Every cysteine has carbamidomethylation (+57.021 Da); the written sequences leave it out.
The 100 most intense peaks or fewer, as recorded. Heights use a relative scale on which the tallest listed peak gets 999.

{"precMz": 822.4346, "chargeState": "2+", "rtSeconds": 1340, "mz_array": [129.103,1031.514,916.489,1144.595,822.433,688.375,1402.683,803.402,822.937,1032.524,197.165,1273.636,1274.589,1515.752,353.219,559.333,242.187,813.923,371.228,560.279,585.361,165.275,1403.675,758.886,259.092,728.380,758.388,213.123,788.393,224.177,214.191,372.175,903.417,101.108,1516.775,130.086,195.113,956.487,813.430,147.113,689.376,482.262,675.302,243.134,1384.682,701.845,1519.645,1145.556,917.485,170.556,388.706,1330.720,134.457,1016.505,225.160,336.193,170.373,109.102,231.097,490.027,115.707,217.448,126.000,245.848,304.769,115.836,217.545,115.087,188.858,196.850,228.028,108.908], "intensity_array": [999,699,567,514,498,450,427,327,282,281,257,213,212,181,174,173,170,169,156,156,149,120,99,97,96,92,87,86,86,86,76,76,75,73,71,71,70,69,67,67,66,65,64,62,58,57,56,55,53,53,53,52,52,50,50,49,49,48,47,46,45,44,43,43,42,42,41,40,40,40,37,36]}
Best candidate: KLEELDLDEQQRK (99%)
Mods: none; Formula: C69H118N20O26; Calculated mass: 1642.8526 Da; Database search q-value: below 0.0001; Protein: Dual specificity mitogen-activated protein kinase kinase 2 (Map2k2, Q63932); Residues: 40-52; Measured neutral mass: 1642.855 Da
Labelled peaks: 101.108 a1, 129.103 y1-H2O, 130.086 y1-NH3, 147.113 y1, 214.191 a2, 224.177 b2-H2O, 225.160 b2-NH3, 231.097 internal-EE-CO, 242.187 b2, 243.134 internal-LE, 259.092 internal-EE, 353.219 b3-H2O, 371.228 b3, 372.175 internal-LEE, 482.262 b4-H2O, 559.333 y4, 688.375 y5, 689.376 y5 13C, 701.845 y11 2+, 728.380 b6, 758.388 y12 2+, 758.886 y12 2+ 13C, 803.402 y6, 813.430 p-H2O 2+, 813.923 p-NH3 2+, 822.433 p 2+, 822.937 p 2+ 13C, 916.489 y7, 917.485 y7 13C, 956.487 b8, 1031.514 y8, 1032.524 y8 13C, 1144.595 y9, 1273.636 y10, 1384.682 y11-H2O, 1402.683 y11, 1403.675 y11 13C, 1515.752 y12

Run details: Species: Mus musculus. Conditions of this sample: fraction: SAX fraction pH 3. Proteolysis: trypsin. The fragments were produced by HCD.